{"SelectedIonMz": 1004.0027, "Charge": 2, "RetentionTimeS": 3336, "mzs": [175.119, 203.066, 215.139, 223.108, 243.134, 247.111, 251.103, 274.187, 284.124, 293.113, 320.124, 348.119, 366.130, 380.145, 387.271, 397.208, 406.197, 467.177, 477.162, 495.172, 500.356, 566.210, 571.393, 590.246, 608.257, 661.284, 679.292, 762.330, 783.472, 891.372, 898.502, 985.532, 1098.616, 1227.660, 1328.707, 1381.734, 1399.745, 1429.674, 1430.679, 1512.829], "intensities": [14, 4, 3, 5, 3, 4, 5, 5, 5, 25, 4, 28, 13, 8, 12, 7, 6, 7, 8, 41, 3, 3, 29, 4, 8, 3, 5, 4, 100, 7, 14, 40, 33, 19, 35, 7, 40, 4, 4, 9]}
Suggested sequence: DSYEIATEISN(+0.98)PDAILVR
Estimated confidence: 99%
Lower-ranked matches: nothing close
Precursor error: +3.2 ppm
Matched intensity: 97%
Backbone bonds with an ion: 15 of 17
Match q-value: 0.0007
Precursor neutral mass: 2005.991 Da
Order not shown by the fragments: D1-S2, P12-D13
Explained peaks: {"y1": 175.119, "b2": 203.066, "EI-CO internal": 215.139, "SY-CO internal": 223.108, "EI internal": 243.134, "SY internal": 251.103, "y2": 274.187, "PDA internal": 284.124, "YE internal": 293.113, "b3-H2O": 348.119, "b3": 366.130, "SYE internal": 380.145, "y3": 387.271, "PDAI internal": 397.208, "YEI internal": 406.197, "a4": 467.177, "b4-H2O": 477.162, "b4": 495.172, "y4": 500.356, "y5": 571.393, "b5-H2O": 590.246, "b5": 608.257, "b6-H2O": 661.284, "b6": 679.292, "b7-H2O": 762.330, "y7": 783.472, "b8-H2O": 891.372, "y8": 898.502, "y9": 985.532, "y10": 1098.616, "y11": 1227.660, "y12": 1328.707, "y13-H2O": 1381.734, "y13": 1399.745, "y14": 1512.829}

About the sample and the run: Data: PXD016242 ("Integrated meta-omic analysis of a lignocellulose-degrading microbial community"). Experimental condition: organism: SEM1b microbial consortium (Ruminiclostridium thermocellum, Coprothermobacter proteolyticus, Methanothermobacter thermautotrophicus and others); material: cells from culture; medium: spruce cellulose medium; time: 23 h. Proteins were subjected to digestion with trypsin. Instrument: Q Exactive, HCD.